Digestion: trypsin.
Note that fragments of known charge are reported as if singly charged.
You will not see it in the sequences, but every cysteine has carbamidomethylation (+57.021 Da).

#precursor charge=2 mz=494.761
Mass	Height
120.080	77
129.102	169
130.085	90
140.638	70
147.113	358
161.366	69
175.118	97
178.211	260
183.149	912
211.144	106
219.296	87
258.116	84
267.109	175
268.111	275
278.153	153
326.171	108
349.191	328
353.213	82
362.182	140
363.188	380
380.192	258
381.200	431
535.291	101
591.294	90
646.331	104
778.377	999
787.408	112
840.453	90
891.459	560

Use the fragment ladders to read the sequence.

The precursor at m/z 494.761, charge 2+, has a neutral mass of 987.507 Da.

y ladder, starting at 19.018 for water plus a proton, read from the C-terminus:
y1 147.113: +128.095 = K
y2 278.153: +131.040 = M
y3 349.191: +71.038 = A
y5 535.291: +186.100 = possibly S + V
y7 778.377: +243.086 = possibly D + Q, or E + N, or G + W
y8 891.459: +113.082 = L/I
Delta (MH+ - last y): 97.06 = P

We read the b series from the N-terminus, starting from a proton (1.007):
b2 211.144: +210.137 = possibly L/I + P
b3 326.171: +115.027 = D

Joining the ladders at b 326.171 and y 535.291: 128.06 = Q

Sequence with mass gaps: PLDQ[gap 186.100]AMK. Leu and Ile weigh the same, so both are written L.

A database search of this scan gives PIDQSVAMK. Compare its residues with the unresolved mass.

The gap of 186.100 is SV, calculated 186.100.
Whole peptide: calculated 987.506 Da, measured 987.507.

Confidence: near certain
Fragment assignments:
y1: 147.11
y2: 278.15
y3: 349.19
y5: 535.29
y7: 778.38
y8: 891.46
b2: 211.14
b3: 326.17
y1-H2O: 129.10
y1-NH3: 130.09
a2: 183.15